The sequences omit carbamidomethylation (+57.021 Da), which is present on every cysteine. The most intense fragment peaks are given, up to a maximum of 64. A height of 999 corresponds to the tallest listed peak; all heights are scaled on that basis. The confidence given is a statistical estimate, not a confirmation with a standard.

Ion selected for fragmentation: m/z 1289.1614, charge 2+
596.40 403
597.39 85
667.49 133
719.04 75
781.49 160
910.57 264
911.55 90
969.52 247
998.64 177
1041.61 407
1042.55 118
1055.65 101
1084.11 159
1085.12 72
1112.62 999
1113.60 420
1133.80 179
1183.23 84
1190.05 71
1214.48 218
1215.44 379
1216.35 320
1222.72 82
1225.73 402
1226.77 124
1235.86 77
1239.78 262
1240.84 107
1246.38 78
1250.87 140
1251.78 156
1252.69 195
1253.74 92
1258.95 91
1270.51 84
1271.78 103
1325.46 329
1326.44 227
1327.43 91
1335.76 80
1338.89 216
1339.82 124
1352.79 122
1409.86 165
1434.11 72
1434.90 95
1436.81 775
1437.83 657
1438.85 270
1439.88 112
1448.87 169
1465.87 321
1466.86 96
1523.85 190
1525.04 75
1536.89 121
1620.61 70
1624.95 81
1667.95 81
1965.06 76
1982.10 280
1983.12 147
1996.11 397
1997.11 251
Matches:
1) VLVVGNPCNTNALIAMENAPNIPR (prob. 99%)
Modified residues: only the fixed ones; Monoisotopic mass: 2576.3203 Da; Mass error: -4.7 ppm; Share of listed intensity explained: 59%; Backbone bonds with an ion: 16 of 23; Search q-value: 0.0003; Neutral mass: 2576.308 Da
Peak assignments: y5+ = 596.40 | y6+ = 667.49 | y7+ = 781.49 | y8+ = 910.57 | y9+ = 1041.61 | y10+ = 1112.62 | y11+ = 1225.73 | y12+ = 1338.89 | y13+ = 1409.86 | y14+ = 1523.85 | y15+ = 1624.95 | y18+ = 1996.11 | y18++ = 998.64 | y19++ = 1055.65 | y20++ = 1084.11 | y21++ = 1133.80 | y22++ = 1183.23 | b13+ = 1352.79 | b14+ = 1465.87 | b15+ = 1536.89 | b16+ = 1667.95 | b19+ = 1982.10 | b12-NH3+ = 1222.72 | b13-NH3+ = 1335.76 | b14-NH3+ = 1448.87 | b19-NH3+ = 1965.06 | b12+ or y23++ = 1239.78 | y5+ isotope = 597.39 | y8+ isotope = 911.55 | y9+ isotope = 1042.55 | y10+ isotope = 1113.60 | y11+ isotope = 1226.77 | y12+ isotope = 1339.82 | b14+ isotope = 1466.86 | y14+ isotope = 1525.04 | b19+ isotope = 1983.12 | y18+ isotope = 1997.11

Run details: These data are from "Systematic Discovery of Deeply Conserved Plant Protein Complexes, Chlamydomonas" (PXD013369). The sample was taken from Chlamydomonas reinhardtii. Sample conditions: run type: fraction series; strain: UTEX 2337 (cell wall-less); material: whole cells; extract: nuclear extract (CelLytic PN kit); method: size exclusion fractionation (BioSep-SEC-s4000), Orbitrap Fusion; fraction: 34. Digestion of the proteins employed trypsin. Fragment tolerance: 0.5 m/z.